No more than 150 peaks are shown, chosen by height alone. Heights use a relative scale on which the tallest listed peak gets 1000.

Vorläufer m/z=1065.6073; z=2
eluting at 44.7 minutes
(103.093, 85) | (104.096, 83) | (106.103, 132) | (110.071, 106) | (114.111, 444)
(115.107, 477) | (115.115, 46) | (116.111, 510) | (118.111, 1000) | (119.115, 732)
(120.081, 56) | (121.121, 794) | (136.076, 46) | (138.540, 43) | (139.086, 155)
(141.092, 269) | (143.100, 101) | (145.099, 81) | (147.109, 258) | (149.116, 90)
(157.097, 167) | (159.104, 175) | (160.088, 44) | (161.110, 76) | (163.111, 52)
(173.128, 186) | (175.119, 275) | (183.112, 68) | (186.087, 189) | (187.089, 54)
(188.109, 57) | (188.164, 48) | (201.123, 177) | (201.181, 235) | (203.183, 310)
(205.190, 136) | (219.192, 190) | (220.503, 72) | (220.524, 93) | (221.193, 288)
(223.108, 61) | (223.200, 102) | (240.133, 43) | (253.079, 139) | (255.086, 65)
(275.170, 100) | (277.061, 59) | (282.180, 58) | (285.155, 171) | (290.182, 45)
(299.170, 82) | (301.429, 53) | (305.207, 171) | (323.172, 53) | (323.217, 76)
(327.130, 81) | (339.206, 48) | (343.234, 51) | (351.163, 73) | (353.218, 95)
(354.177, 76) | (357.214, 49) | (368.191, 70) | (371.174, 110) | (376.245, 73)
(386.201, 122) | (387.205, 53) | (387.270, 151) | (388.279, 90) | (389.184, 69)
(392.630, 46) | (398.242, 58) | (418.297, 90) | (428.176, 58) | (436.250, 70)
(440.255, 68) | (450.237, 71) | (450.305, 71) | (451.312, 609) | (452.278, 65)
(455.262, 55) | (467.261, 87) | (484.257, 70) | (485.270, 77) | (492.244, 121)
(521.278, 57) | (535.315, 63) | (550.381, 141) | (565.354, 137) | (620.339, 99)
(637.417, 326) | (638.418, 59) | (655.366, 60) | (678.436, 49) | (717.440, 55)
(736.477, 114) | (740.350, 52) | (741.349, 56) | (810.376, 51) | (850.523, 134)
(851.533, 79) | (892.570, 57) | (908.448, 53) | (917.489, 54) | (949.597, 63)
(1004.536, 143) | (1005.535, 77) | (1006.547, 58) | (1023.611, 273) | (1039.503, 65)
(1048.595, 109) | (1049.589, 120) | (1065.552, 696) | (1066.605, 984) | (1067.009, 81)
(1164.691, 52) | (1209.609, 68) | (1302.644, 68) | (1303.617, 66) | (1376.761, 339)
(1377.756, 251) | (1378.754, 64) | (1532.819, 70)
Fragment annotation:
- y1, 451.312
- y2, 550.381
- y3, 637.417
- y4, 736.477
- y5, 850.523
- y6, 949.597
- y8, 1164.691
- y10, 1376.761
- b2, 201.123
- b4, 386.201
- b5, 485.270
- b7, 655.366
- b2-H2O, 183.112
- b3-H2O, 240.133
- b4-H2O, 368.191
- b5-H2O, 467.261
- a2, 173.128
- int(GQV), 285.155
- int(IGQ), 299.170
- int(PDN), 327.130
- int(PDNT), 428.176
- reporter ion, 114.111
- reporter ion, 115.107
- reporter ion, 115.115
- reporter ion, 116.111
- reporter ion, 118.111
- reporter ion, 119.115
- reporter ion, 121.121
- b4 13C, 387.205
- y3 13C, 638.418
- y5 13C, 851.533
- y10 13C, 1377.756
- y10 13C2, 1378.754
ID: SIGQVLGVPDNTVNVSVK(+304.21), probability 99%
Modified residues: an iTRAQ 8-plex tag on K18
Elemental formula: C86[13C]7H160N25[15N]O30
Precursor mass error: +0.1 ppm
Species: Penaeus vannamei
Measured neutral mass: 2129.200 Da
Residues the ladder does not order: S1-I2, G3-Q4, L6-G7, P9-D10, N11-T12

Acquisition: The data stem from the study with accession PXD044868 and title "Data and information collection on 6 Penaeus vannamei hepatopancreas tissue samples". The sample was obtained from Penaeus vannamei. Conditions of this sample: material: hepatopancreas; treatment: white spot syndrome virus infection; time: 12 h post infection. The enzyme used for digestion was trypsin. Analysis was carried out on Q Exactive HF.